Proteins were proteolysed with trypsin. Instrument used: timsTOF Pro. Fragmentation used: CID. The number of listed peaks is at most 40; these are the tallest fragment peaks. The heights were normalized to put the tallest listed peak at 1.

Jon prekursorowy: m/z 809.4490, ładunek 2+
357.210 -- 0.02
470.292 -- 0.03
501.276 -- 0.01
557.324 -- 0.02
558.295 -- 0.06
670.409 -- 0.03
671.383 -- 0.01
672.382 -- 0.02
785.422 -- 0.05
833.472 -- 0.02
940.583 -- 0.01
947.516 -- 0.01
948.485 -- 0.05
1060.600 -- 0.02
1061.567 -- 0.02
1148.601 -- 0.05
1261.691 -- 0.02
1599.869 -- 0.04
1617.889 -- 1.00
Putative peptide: DKIISLYNIGPAASR
Reliability: confident
PTMs: none | Elemental formula: C72H120N20O22 | Theoretical neutral mass: 1616.8886 Da | Mass error: -3.2 ppm | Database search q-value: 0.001
Fragment assignments:
b3 357.21
b4 470.29
y5 501.28
b5 557.32
y6 558.30
b6 670.41
y7 671.38
y8 785.42
b7 833.47
b8 947.52
y9 948.49
b9 1060.60
y10 1061.57
y11 1148.60
y12 1261.69
precursor 1617.89